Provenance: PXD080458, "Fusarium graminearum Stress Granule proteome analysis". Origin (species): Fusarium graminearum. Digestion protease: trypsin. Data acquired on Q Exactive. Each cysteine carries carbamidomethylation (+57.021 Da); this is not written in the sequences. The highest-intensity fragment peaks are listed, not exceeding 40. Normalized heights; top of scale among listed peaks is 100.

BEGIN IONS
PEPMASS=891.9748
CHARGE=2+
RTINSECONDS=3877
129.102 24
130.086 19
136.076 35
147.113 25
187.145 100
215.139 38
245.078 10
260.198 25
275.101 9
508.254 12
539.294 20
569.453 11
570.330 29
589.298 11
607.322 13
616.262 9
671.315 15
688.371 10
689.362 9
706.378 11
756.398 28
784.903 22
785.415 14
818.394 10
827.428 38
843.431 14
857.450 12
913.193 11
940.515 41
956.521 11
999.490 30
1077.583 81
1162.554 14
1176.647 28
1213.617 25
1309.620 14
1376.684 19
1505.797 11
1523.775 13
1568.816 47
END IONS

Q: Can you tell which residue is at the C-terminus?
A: Lysine, K.

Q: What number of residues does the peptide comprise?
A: 16 residues.

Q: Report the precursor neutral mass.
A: The calculation (m/z − 1.00728) × 2 returns 1781.935 Da.

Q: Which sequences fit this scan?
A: TIGTSFVHLAADYFLK
Assignment confidence: secure

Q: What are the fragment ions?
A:
187.145,a2
1077.583,y9
1568.816,y14
940.515,y8
827.428,y7
215.139,b2
136.076,Imm-Y
570.330,y4
1176.647,y10
756.398,y6
147.113,y1
1213.617,b12
260.198,y2
129.102,y1-H2O
784.903,y14^2+
539.294,y9^2+
130.086,y1-NH3
1376.684,b13
843.431,b8
607.322,b12^2+
1523.775,b14
956.521,b9
706.378,b7
589.298,b6-H2O
688.371,b7-H2O

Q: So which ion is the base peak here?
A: The m/z 187.145 peak is a2, meaning the first 2 residues (TI), charge 1+, minus CO.

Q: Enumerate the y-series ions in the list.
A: y1, y2, y4, y6, y7, y8, y9, y10 and y14.

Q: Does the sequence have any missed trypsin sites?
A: None present.